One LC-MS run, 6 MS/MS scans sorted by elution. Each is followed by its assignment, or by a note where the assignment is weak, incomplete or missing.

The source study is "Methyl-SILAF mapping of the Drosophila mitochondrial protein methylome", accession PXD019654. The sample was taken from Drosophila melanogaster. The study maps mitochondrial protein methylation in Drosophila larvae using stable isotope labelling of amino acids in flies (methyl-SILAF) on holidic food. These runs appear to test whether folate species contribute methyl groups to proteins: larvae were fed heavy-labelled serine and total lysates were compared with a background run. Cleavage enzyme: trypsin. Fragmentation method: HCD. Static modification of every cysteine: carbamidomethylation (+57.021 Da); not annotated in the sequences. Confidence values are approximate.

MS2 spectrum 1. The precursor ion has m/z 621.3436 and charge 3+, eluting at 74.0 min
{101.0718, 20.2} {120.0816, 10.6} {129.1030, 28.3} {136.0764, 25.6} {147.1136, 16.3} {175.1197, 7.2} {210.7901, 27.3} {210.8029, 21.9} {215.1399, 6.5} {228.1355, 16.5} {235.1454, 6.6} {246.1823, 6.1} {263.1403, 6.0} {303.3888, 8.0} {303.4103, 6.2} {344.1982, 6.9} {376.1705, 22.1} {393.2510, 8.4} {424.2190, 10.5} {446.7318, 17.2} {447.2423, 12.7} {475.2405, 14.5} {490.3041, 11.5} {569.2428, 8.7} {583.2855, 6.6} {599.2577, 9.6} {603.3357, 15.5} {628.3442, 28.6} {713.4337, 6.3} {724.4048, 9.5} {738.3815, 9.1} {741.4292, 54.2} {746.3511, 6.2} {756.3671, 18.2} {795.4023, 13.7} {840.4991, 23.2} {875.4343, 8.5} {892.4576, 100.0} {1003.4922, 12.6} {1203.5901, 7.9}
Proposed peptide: KTVNQGIVQPGSNLNYK picked at isotope +2 (almost certain)
Fragment assignments:
| m/z | ion |
|---|---|
| 147.1136 | y1 |
| 424.2190 | y3 |
| 738.3815 | y6 |
| 795.4023 | y7 |
| 892.4576 | y8 |
| 446.7318 | y8^2 |
| 628.3442 | b6 |
| 741.4292 | b7 |
| 840.4991 | b8 |
| 129.1030 | y1-H2O |
| 875.4343 | y8-NH3 |
| 1003.4922 | y9-NH3 |
| 724.4048 | b7-NH3 |
| 713.4337 | a7 |
| 228.1355 | internal VQ |
| 583.2855 | internal PGSNLN |
| 101.0718 | immonium Q |
| 136.0764 | immonium Y |

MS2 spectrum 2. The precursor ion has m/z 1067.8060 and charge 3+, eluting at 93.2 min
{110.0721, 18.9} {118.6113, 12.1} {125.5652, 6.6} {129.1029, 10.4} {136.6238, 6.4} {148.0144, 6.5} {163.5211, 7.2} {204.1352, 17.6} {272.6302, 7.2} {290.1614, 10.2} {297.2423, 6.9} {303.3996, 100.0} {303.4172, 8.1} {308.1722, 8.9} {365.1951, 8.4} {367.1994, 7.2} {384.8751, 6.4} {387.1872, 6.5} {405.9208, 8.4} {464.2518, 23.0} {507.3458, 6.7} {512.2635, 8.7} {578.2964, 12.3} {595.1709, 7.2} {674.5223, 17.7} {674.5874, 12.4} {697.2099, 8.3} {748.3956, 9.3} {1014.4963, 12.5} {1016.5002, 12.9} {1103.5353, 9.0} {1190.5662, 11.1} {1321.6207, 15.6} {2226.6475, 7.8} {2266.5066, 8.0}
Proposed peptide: GLHGFHVHEFGDNTNGCMSSGPHFNPYGK picked at isotope +1 (more likely than not) / GLHGFHVHEFGDNTN(+0.98)GCMSSGPHFNPYGK (less likely)
Either deamidation, or the instrument picked a heavier isotope.
Fragment assignments for the first candidate:
| m/z | ion |
|---|---|
| 204.1352 | y2 |
| 367.1994 | y3 |
| 464.2518 | y4 |
| 578.2964 | y5 |
| 1016.5002 | y9 |
| 1103.5353 | y10 |
| 1190.5662 | y11 |
| 308.1722 | b3 |
| 365.1951 | b4 |
| 512.2635 | b5 |
| 748.3956 | b7 |
| 1014.4963 | b9 |
| 129.1029 | y1-H2O |
| 290.1614 | b3-H2O |
| 110.0721 | immonium H |

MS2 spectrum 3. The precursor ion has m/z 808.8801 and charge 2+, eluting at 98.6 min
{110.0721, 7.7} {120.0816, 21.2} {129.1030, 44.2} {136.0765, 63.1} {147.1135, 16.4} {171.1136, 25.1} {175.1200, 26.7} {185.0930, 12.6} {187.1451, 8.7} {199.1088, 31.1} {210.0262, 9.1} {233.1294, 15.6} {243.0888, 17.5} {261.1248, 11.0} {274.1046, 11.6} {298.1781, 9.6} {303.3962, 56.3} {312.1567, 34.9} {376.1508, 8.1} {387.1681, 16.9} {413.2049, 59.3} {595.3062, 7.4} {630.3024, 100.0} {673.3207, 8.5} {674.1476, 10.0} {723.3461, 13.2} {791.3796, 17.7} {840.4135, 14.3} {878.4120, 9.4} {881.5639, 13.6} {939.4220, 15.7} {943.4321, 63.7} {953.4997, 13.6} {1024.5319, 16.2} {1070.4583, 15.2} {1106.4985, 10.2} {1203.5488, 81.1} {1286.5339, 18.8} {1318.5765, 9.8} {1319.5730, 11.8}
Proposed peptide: TPVDPYPTDPWGDR picked at isotope +1 (almost certain)
Fragment assignments:
| m/z | ion |
|---|---|
| 175.1200 | y1 |
| 630.3024 | y5 |
| 943.4321 | y8 |
| 1106.4985 | y9 |
| 1203.5488 | y10 |
| 1318.5765 | y11 |
| 199.1088 | b2 |
| 298.1781 | b3 |
| 413.2049 | b4 |
| 673.3207 | b6 |
| 171.1136 | a2 |
| 233.1294 | internal PY-CO |
| 261.1248 | internal PY |
| 312.1567 | internal PVD |
| 376.1508 | internal DPY |
| 136.0765 | immonium Y |
| 1319.5730 | y11 13C |

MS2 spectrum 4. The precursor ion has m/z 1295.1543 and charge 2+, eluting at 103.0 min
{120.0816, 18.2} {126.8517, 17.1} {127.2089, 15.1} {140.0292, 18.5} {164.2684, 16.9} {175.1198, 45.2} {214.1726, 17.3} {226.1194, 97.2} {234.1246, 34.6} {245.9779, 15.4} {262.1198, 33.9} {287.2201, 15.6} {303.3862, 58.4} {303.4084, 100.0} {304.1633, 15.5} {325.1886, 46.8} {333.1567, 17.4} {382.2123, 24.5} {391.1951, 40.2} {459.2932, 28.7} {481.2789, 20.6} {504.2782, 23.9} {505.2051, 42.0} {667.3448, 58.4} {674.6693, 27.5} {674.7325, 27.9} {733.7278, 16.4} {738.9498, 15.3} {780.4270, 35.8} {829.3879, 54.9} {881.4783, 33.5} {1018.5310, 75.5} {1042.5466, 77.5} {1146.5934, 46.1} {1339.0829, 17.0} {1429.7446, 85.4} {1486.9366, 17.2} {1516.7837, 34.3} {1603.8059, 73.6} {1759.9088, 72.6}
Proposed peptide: NFAGDPQVGVSSPSVQHTLYLSER picked at isotope +1 (almost certain)
Fragment assignments:
| m/z | ion |
|---|---|
| 175.1198 | y1 |
| 304.1633 | y2 |
| 391.1951 | y3 |
| 504.2782 | y4 |
| 667.3448 | y5 |
| 780.4270 | y6 |
| 881.4783 | y7 |
| 1018.5310 | y8 |
| 1146.5934 | y9 |
| 1429.7446 | y12 |
| 1516.7837 | y13 |
| 1603.8059 | y14 |
| 1759.9088 | y16 |
| 1042.5466 | y19^2 |
| 262.1198 | b2 |
| 333.1567 | b3 |
| 505.2051 | b5 |
| 829.3879 | b8 |
| 234.1246 | a2 |
| 226.1194 | internal PQ |
| 325.1886 | internal PQV |
| 382.2123 | internal PQVG |
| 481.2789 | internal PQVGV |
| 120.0816 | immonium F |

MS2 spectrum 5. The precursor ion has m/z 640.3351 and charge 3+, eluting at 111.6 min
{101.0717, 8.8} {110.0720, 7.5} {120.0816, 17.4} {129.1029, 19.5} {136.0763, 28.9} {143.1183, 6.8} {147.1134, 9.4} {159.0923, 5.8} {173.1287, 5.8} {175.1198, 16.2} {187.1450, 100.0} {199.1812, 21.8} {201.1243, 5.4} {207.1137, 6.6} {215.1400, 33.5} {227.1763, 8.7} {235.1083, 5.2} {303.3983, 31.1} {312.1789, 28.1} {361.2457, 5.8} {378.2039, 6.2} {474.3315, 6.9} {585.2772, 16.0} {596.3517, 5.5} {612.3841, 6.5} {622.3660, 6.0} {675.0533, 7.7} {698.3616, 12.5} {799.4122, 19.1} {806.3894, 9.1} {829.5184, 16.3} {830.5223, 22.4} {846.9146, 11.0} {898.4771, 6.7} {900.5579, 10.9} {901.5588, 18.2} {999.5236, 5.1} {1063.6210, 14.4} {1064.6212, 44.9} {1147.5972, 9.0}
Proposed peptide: GFKEVNMLTVTLSADHR picked at isotope +1 (almost certain)
Fragment assignments:
| m/z | ion |
|---|---|
| 175.1198 | y1 |
| 312.1789 | y2 |
| 585.2772 | y5 |
| 698.3616 | y6 |
| 799.4122 | y7 |
| 898.4771 | y8 |
| 999.5236 | y9 |
| 806.3894 | b7 |
| 110.0720 | immonium H |
| 120.0816 | immonium F |

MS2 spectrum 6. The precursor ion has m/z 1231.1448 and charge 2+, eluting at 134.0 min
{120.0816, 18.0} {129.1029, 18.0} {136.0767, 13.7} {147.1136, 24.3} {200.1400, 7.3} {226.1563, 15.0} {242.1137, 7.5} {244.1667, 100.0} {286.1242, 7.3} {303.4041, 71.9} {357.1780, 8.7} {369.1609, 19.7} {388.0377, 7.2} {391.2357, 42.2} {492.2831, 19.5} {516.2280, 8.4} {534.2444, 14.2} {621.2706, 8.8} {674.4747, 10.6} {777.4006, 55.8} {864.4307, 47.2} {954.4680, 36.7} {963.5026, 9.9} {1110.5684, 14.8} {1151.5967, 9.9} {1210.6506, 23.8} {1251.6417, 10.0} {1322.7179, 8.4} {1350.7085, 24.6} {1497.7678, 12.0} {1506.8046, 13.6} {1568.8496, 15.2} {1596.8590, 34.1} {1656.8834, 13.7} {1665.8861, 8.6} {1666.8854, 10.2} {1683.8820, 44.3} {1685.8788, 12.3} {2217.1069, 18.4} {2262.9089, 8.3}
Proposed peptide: AAYLTYRDPVTVFVSPGMTFPK picked at isotope +1 (highly likely)
Fragment assignments:
| m/z | ion |
|---|---|
| 147.1136 | y1 |
| 244.1667 | y2 |
| 391.2357 | y3 |
| 492.2831 | y4 |
| 777.4006 | y7 |
| 864.4307 | y8 |
| 963.5026 | y9 |
| 1110.5684 | y10 |
| 1506.8046 | y14 |
| 954.4680 | b8 |
| 1251.6417 | b11 |
| 1350.7085 | b12 |
| 1497.7678 | b13 |
| 1596.8590 | b14 |
| 1683.8820 | b15 |
| 2217.1069 | b20 |
| 129.1029 | y1-H2O |
| 226.1563 | y2-H2O |
| 1665.8861 | b15-H2O |
| 1322.7179 | a12 |
| 1568.8496 | a14 |
| 242.1137 | internal SPG |
| 286.1242 | internal PGM |
| 120.0816 | immonium F |
| 136.0767 | immonium Y |
| 1666.8854 | b15-H2O 13C |